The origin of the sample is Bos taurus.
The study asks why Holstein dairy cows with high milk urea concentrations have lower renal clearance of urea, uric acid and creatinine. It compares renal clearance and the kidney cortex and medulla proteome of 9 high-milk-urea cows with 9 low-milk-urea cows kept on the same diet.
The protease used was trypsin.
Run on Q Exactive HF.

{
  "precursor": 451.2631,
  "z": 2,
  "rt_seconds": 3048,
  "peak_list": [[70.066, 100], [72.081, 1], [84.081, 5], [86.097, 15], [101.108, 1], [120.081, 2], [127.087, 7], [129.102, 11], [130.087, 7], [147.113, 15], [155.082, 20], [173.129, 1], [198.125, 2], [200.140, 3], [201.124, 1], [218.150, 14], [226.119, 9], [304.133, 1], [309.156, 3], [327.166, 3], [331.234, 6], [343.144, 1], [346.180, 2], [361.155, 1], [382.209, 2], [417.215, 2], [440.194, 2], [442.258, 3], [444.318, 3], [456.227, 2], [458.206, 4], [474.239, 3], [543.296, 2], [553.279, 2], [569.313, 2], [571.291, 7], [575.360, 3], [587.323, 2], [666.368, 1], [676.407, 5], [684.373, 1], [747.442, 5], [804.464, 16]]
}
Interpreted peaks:
147.113  y1 +K
218.150  y2 +A
331.234  y3 +L
444.318  y4 +L
575.360  y5 +M
676.407  y6 +T
747.442  y7 +A
804.464  y8 +G
155.082  b2 +PG
226.119  b3 +A
327.166  b4 +T
458.206  b5 +M
571.291  b6 +L
684.373  b7 +L
129.102  y1-H2O
130.087  y1-NH3
200.140  y2-H2O
201.124  y2-NH3
309.156  b4-H2O
440.194  b5-H2O
553.279  b6-H2O
666.368  b7-H2O
127.087  a2
198.125  a3
543.296  a6
442.258  precursor-H2O++
304.133  internal ATM
346.180  internal TML
361.155  internal GATM
417.215  internal ATML
70.066  imm P
84.081  imm K-NH3
86.097  imm L/I
101.108  imm K
Rank 1: PGATMLLAK
Confidence: secure, 99%
Mods: none
Formula: C40H72N10O11S
Calculated mass: 900.5103 Da
Mass error: +1.5 ppm
Intensity explained: 95%
Bonds covered: 8 of 8
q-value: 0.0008
Protein: Methylmalonate-semialdehyde/malonate-semialdehyde dehydrogenase [acylating], mitochondrial (ALDH6A1, Q07536)